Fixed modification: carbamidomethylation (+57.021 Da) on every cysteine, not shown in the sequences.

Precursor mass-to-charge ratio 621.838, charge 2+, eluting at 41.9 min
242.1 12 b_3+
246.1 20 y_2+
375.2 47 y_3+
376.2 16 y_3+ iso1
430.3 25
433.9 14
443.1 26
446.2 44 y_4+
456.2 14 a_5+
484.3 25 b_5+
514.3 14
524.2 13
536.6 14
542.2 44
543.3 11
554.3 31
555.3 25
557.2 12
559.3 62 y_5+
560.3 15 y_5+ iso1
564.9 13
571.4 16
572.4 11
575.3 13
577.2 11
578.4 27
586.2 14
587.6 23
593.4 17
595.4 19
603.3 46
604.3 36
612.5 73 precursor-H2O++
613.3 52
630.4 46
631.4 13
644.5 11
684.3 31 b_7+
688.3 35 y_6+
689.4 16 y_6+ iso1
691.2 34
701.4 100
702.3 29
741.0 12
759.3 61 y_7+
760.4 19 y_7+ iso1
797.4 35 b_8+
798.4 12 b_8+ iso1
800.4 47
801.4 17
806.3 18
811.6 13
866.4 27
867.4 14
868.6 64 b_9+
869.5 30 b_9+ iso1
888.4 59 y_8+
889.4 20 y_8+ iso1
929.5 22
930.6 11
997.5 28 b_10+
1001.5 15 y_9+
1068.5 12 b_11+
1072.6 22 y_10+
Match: VAALEAELAEAR
Certainty: near certain, 99%
Modifications: none
Cleavages seen: 10 of 11
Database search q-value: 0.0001
Protein match: Methyl-accepting transducer domain-containing protein (CHLRE_12g560450v5, A0A2K3D5H8)
Taxon: Chlamydomonas reinhardtii
Measured neutral mass: 1241.661 Da
Order not fixed by the main ion series: V1-A2

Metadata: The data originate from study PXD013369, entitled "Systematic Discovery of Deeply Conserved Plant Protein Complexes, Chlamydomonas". This sample is of Chlamydomonas reinhardtii origin. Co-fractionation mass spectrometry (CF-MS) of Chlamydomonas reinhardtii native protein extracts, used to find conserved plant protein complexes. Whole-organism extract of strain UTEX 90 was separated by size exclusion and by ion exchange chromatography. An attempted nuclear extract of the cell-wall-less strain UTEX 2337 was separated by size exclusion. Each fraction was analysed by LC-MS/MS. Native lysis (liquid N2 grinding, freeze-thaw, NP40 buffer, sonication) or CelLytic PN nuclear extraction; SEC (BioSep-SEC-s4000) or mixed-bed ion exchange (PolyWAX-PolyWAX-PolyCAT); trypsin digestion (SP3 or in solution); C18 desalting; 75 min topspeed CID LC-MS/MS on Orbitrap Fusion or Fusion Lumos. Conditions of this sample: run type: fraction series; material: whole cells; fraction: 50. Proteins were proteolysed with trypsin. The technique used to fragment the peptides was CID. Low-resolution MS/MS; allow 0.5 m/z on fragment masses.